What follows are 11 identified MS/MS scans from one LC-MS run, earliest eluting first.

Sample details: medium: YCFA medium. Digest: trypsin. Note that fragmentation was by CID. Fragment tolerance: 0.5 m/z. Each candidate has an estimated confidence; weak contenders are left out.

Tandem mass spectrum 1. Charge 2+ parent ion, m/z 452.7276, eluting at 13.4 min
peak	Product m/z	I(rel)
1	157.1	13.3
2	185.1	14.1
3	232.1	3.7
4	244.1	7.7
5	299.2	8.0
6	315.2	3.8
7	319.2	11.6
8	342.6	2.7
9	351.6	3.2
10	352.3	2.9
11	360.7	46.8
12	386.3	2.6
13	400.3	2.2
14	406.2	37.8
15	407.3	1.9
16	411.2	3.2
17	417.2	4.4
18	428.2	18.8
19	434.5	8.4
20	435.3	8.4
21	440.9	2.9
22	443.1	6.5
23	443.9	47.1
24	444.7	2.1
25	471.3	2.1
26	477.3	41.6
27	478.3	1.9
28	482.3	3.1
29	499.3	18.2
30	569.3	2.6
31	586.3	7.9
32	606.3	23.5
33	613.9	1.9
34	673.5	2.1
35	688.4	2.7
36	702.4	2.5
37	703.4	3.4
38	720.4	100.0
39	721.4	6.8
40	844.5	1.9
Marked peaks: y2 +GR at 232.1 | y3 +S at 319.2 | y4 +S at 406.2 | y5 +A at 477.3 | y6 +E at 606.3 | y7 +N at 720.4 | y7++ at 360.7 | y8++ +I at 417.2 | b2 +AI at 185.1 | b3 +N at 299.2 | b4 +E at 428.2 | b5 +A at 499.3 | b6 +S at 586.3 | b7 +S at 673.5 | y7-NH3 at 703.4 | b4-NH3 at 411.2 | b5-NH3 at 482.3 | b6-NH3 at 569.3 | a4 at 400.3 | a5 at 471.3 | y1-H2O or a2 at 157.1 | precursor-H2O++ at 443.9 | y4 13C at 407.3 | y5 13C at 478.3 | y7 13C at 721.4
Peptide call: AINEASSGR
Confidence: secure, 99%
Mods: none; Calculated monoisotopic mass: 903.4410 Da; Precursor error: -0.4 ppm; Organism: Butyrivibrio fibrisolvens; Precursor neutral mass: 903.441 Da

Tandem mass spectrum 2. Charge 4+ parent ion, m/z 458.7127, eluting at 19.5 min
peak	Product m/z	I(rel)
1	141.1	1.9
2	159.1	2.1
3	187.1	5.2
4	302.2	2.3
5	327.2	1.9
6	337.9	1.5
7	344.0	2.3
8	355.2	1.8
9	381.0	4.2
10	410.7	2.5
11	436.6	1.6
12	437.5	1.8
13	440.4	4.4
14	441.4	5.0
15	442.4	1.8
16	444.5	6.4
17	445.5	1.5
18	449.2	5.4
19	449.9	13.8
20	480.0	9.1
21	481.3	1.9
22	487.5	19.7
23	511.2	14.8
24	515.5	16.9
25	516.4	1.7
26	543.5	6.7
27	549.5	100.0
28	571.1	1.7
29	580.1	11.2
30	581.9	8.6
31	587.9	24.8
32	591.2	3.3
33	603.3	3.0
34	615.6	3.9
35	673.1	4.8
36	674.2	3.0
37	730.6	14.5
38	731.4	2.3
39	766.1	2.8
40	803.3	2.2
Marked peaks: y7++ at 444.5 | y8++ +A at 480.0 | y9++ +A at 515.5 | y10++ +E at 580.1 | y11++ +A at 615.6 | y11+++ at 410.7 | y12++ +D at 673.1 | y13++ +D at 730.6 | y13+++ at 487.5 | y14++ +A at 766.1 | y14+++ at 511.2 | y15+++ +D at 549.5 | y16+++ +D at 587.9 | b2 +AD at 187.1 | b3 +D at 302.2 | b6 +ADD at 603.3 | b8 +AE at 803.3 | y16-H2O+++ at 581.9 | a2 at 159.1
Peptide call: ADDADDAEAATEEKPKR
Confidence: secure, 99%
Mods: none; Calculated monoisotopic mass: 1830.8232 Da; Precursor error: -0.8 ppm; Organism: Butyrivibrio fibrisolvens; Precursor neutral mass: 1830.822 Da

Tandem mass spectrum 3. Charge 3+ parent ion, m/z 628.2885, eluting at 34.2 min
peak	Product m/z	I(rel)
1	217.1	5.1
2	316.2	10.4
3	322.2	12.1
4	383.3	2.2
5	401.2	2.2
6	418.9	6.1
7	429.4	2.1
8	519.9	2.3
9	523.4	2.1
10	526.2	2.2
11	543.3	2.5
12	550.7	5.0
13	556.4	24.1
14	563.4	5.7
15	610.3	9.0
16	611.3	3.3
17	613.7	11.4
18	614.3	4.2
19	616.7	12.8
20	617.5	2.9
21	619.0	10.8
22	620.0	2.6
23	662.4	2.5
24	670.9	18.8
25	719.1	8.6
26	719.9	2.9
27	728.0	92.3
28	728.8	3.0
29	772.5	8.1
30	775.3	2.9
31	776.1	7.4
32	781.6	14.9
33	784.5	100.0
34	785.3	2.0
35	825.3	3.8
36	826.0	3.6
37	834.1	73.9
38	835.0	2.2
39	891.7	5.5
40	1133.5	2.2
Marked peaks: y2 +FR at 322.2 | y6++ at 418.9 | y8++ +SD at 519.9 | y9++ +S at 563.4 | y10++ +T at 613.7 | y11++ +N at 670.9 | y12++ +N at 728.0 | y13++ +L at 784.5 | y14++ +V at 834.1 | y14+++ at 556.4 | y15++ +D at 891.7 | b2 +TD at 217.1 | b3 +V at 316.2 | b4 +L at 429.4 | b5 +N at 543.3 | b14++ at 781.6 | y12-H2O++ at 719.1 | y13-H2O++ at 775.3 | b5-NH3 at 526.2 | b14-H2O++ at 772.5
Peptide call: TDVLNNTSSDNREDFR
Confidence: secure, 99%
Mods: none; Calculated monoisotopic mass: 1881.8453 Da; Precursor error: -0.9 ppm; Organism: Butyrivibrio fibrisolvens; Precursor neutral mass: 1881.844 Da

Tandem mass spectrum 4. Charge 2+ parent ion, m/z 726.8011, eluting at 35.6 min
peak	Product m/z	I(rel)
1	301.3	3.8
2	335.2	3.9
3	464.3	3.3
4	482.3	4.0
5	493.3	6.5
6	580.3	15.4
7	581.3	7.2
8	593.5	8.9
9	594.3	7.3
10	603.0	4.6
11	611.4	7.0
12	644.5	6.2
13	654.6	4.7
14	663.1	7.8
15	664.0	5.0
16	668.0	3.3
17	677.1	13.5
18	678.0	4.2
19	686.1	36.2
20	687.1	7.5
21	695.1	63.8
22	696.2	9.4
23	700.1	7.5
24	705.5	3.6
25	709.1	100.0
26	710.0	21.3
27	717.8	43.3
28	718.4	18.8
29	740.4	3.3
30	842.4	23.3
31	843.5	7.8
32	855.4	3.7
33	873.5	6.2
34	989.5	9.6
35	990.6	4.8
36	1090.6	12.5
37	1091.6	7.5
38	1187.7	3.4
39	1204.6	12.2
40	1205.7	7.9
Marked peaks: y5 at 493.3 | y6 +S at 580.3 | y7 +D at 695.1 | y8 +F at 842.4 | y9 +M[Oxidation] at 989.5 | y10 +T at 1090.6 | y11 +N at 1204.6 | y11++ at 603.0 | b4 at 464.3 | b5 +M[Oxidation] at 611.4 | b7 +FD at 873.5 | b5-H2O at 593.5 | b6-H2O at 740.4 | b7-H2O at 855.4 | precursor-H2O++ at 717.8 | y6 13C at 581.3 | y7 13C at 696.2 | y8 13C at 843.5 | y9 13C at 990.6 | y10 13C at 1091.6
Peptide call: M[Oxidation]TNTM[Oxidation]FDSGTSTK
Confidence: secure, 99%
Mods: oxidation on M1 and oxidation on M5; Calculated monoisotopic mass: 1451.5908 Da; Precursor error: -2.2 ppm; Organism: Butyrivibrio fibrisolvens; Precursor neutral mass: 1451.588 Da

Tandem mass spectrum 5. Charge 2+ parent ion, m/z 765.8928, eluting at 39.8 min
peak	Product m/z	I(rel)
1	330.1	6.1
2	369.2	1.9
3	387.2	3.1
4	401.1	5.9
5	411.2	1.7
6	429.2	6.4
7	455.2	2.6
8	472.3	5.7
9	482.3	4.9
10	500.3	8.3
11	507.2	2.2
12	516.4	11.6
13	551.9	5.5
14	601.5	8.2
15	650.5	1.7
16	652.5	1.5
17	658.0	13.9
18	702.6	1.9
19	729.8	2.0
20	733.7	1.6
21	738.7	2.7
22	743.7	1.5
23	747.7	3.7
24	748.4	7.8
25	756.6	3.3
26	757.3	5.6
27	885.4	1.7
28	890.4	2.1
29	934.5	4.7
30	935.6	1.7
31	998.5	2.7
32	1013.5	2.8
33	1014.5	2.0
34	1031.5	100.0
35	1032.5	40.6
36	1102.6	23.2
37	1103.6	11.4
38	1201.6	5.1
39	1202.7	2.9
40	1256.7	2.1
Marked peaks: y8 at 934.5 | y9 +P at 1031.5 | y9++ at 516.4 | y10 +A at 1102.6 | y10++ at 551.9 | y11 +V at 1201.6 | y11++ at 601.5 | y12++ +I at 658.0 | b3 +SEI at 330.1 | b4 +V at 429.2 | b5 +A at 500.3 | b12 at 1256.7 | y9-H2O at 1013.5 | y9-H2O++ at 507.2 | b4-H2O at 411.2 | b5-H2O at 482.3 | a4 at 401.1 | a5 at 472.3 | a10 at 998.5 | y8 13C at 935.6 | y9 13C at 1032.5 | y10 13C at 1103.6 | y11 13C at 1202.7
Peptide call: SEIVAPPNFADDKK
Confidence: probable, 90%
Mods: none; Calculated monoisotopic mass: 1529.7726 Da; Precursor error: -1.0 ppm; Organism: Butyrivibrio fibrisolvens; Precursor neutral mass: 1529.771 Da

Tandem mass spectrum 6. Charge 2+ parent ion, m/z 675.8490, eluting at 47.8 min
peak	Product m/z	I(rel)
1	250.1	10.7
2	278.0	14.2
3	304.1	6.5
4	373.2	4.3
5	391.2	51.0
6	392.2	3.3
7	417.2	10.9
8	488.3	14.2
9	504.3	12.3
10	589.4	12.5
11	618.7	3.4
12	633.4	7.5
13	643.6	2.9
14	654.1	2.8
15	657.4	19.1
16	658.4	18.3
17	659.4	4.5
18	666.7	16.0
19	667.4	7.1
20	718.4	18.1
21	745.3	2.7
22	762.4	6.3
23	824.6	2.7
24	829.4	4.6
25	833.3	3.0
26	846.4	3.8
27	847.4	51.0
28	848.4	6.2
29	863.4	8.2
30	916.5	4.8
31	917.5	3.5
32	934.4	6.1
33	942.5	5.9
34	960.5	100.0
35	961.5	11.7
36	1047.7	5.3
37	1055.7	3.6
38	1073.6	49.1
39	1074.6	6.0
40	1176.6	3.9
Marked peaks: y2 +ER at 304.1 | y3 +I at 417.2 | y4 +A at 488.3 | y5 +T at 589.4 | y6 +E at 718.4 | y7 +E at 847.4 | y8 +I at 960.5 | y9 +I at 1073.6 | b2 +NY at 278.0 | b3 +I at 391.2 | b4 +I at 504.3 | b5 +E at 633.4 | b6 +E at 762.4 | b7 +T at 863.4 | b8 +A at 934.4 | b9 +I at 1047.7 | b10 +E at 1176.6 | y7-H2O at 829.4 | y8-H2O at 942.5 | y9-H2O at 1055.7 | b3-H2O at 373.2 | b6-NH3 at 745.3 | b7-NH3 at 846.4 | b8-H2O at 916.5 | a2 at 250.1 | precursor-H2O++ at 666.7 | b3 13C at 392.2 | y7 13C at 848.4 | y8 13C at 961.5 | y9 13C at 1074.6
Peptide call: NYIIEETAIER
Confidence: secure, 99%
Mods: none; Calculated monoisotopic mass: 1349.6827 Da; Precursor error: +0.6 ppm; Organism: Butyrivibrio fibrisolvens; Precursor neutral mass: 1349.683 Da

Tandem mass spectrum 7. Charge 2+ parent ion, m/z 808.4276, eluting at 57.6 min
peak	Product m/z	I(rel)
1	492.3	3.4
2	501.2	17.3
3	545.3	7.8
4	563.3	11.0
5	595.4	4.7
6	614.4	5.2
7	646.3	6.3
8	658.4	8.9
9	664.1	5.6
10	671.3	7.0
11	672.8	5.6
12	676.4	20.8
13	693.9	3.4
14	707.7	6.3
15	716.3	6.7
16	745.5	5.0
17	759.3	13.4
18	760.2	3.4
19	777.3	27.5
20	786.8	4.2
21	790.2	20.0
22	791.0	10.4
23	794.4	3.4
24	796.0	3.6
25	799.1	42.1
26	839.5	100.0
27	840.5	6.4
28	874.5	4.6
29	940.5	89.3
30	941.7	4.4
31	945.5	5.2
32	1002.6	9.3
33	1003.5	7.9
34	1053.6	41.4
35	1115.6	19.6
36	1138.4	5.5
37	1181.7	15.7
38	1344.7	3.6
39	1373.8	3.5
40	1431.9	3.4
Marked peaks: y3 +YYR at 501.2 | y4 +I at 614.4 | y5 +G at 671.3 | y7 +PA at 839.5 | y8 +T at 940.5 | y9 +I at 1053.6 | y10 +Q at 1181.7 | y11 +Y at 1344.7 | y11++ at 672.8 | y12 +S at 1431.9 | y12++ at 716.3 | b5 at 563.3 | b6 +I at 676.4 | b7 +T at 777.3 | b8 +P at 874.5 | b9 +A at 945.5 | b10 +G at 1002.6 | b11 +I at 1115.6 | b5-H2O at 545.3 | b6-H2O at 658.4 | b7-H2O at 759.3 | precursor-H2O++ at 799.1 | b7-H2O 13C at 760.2 | y7 13C at 840.5 | y8 13C at 941.7
Peptide call: AISYQITPAGIYYR
Confidence: secure, 99%
Mods: none; Calculated monoisotopic mass: 1614.8406 Da; Precursor error: +0.0 ppm; Organism: Butyrivibrio fibrisolvens; Precursor neutral mass: 1614.841 Da

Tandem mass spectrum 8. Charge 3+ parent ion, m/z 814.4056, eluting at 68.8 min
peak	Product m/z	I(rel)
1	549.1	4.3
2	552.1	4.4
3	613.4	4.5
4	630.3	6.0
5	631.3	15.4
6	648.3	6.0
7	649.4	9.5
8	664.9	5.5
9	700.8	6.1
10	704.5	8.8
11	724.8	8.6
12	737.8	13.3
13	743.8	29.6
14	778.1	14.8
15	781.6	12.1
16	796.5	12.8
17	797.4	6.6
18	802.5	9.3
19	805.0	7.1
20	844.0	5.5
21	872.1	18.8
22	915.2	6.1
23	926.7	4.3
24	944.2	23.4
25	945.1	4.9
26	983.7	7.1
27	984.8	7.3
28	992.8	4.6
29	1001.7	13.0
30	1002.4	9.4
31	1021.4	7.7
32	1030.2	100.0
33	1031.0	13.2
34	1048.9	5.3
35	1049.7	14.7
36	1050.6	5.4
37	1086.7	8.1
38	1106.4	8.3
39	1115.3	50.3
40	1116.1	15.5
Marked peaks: y4 at 552.1 | y12++ at 704.5 | y13++ +F at 778.1 | y15++ +GM at 872.1 | y17++ +GS at 944.2 | y18++ +D at 1001.7 | y19++ +G at 1030.2 | y20++ +I at 1086.7 | y20+++ at 724.8 | y21++ +G at 1115.3 | y21+++ at 743.8 | y22+++ +I at 781.6 | y5-H2O at 649.4
Peptide call: VIGIGDGSGMFPIDSSIKDYNQK
Confidence: probable, 90%
Mods: none; Calculated monoisotopic mass: 2440.1944 Da; Precursor error: +0.2 ppm; Organism: Butyrivibrio fibrisolvens; Precursor neutral mass: 2440.195 Da

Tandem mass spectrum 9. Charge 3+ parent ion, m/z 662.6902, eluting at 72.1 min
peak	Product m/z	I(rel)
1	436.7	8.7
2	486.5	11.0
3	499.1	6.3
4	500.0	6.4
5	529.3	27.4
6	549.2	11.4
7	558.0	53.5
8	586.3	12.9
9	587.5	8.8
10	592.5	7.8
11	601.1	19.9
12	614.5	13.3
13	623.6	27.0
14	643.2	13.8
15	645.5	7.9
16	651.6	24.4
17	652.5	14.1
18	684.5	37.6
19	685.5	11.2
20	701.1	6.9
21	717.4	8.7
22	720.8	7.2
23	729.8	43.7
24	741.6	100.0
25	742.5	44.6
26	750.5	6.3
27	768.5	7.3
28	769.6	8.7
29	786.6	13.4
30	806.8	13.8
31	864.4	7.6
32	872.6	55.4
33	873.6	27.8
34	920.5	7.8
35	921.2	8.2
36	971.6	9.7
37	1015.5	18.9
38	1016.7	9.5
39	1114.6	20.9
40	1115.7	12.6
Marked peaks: y6 at 684.5 | y7 +G at 741.6 | y8 +M at 872.6 | y8++ at 436.7 | y9 +V at 971.6 | y9++ at 486.5 | y11++ +TQ at 601.1 | y13++ +TV at 701.1 | y14++ +G at 729.8 | b5 at 529.3 | b6 +G at 586.3 | b10 at 1015.5 | b11 +V at 1114.6 | b11++ at 558.0 | b12++ +M at 623.6 | b16++ at 806.8 | b18++ +DI at 920.5 | b8-H2O at 768.5 | b12-H2O++ at 614.5 | y6 13C at 685.5 | y7 13C at 742.5 | y8 13C at 873.6 | b10 13C at 1016.7 | b11 13C at 1115.7
Peptide call: ATENIGTVTQVMGPVLDIK
Confidence: probable, 90%
Mods: none; Calculated monoisotopic mass: 1985.0503 Da; Precursor error: -0.8 ppm; Organism: Butyrivibrio fibrisolvens; Precursor neutral mass: 1985.049 Da

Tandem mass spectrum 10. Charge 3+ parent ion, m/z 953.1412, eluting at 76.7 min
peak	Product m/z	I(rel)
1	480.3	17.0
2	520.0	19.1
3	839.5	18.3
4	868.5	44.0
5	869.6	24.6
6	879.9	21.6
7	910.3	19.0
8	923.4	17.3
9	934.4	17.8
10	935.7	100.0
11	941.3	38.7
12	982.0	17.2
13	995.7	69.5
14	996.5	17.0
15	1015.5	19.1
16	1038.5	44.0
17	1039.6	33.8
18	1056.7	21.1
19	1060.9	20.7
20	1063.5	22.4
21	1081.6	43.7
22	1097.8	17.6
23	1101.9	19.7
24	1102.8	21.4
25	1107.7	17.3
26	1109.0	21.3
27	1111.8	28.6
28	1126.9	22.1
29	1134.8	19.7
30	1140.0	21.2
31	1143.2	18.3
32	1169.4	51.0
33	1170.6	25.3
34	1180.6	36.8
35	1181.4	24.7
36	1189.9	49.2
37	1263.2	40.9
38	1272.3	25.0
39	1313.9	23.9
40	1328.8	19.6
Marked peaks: y4 at 480.3 | y8 at 868.5 | y10 +NV at 1081.6 | y11 +V at 1180.6 | b16++ at 839.5 | b19++ +VNV at 995.7 | b21++ +MT at 1111.8 | b22++ +G at 1140.0 | b23++ +V at 1189.9 | b24++ +F at 1263.2 | b25++ +T at 1313.9 | b17-H2O++ at 879.9 | b21-H2O++ at 1102.8 | y8 13C at 869.6
Peptide call: AGLEGYEVGKNTELDTVNVMTGVFTGR
Confidence: probable, 90%
Mods: none; Calculated monoisotopic mass: 2856.3964 Da; Precursor error: +1.9 ppm; Organism: Butyrivibrio fibrisolvens; Precursor neutral mass: 2856.402 Da

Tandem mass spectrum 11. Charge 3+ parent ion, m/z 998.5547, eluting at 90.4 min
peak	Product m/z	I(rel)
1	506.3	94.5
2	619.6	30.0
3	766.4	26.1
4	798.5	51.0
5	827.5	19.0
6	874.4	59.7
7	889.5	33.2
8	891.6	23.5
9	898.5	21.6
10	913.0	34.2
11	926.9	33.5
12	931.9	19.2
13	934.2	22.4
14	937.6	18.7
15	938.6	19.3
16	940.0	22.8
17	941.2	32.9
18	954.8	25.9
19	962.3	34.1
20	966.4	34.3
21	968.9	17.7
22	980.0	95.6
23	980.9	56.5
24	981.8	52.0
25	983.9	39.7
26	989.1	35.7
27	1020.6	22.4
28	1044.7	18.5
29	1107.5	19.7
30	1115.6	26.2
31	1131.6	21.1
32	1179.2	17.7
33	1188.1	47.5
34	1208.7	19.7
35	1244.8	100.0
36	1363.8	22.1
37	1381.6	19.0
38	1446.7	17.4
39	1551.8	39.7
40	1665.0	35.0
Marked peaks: y4 at 506.3 | y5 +L at 619.6 | y6 +F at 766.4 | y9 +AMF at 1115.6 | b9 at 1020.6 | b12 +FIT at 1381.6 | b14 +GI at 1551.8 | b15 +L at 1665.0 | b17++ +LT at 940.0 | b21++ at 1188.1 | b22++ +L at 1244.8 | b21-H2O++ at 1179.2 | b8 or b16++ at 889.5 | y8 or y18-NH3++ at 1044.7
Peptide call: LSTIVEVFMFITGILLTAMFFLPVYK
Confidence: probable, 90%
Mods: none; Calculated monoisotopic mass: 2992.6462 Da; Precursor error: -1.3 ppm; Organism: Butyrivibrio fibrisolvens; Precursor neutral mass: 2992.642 Da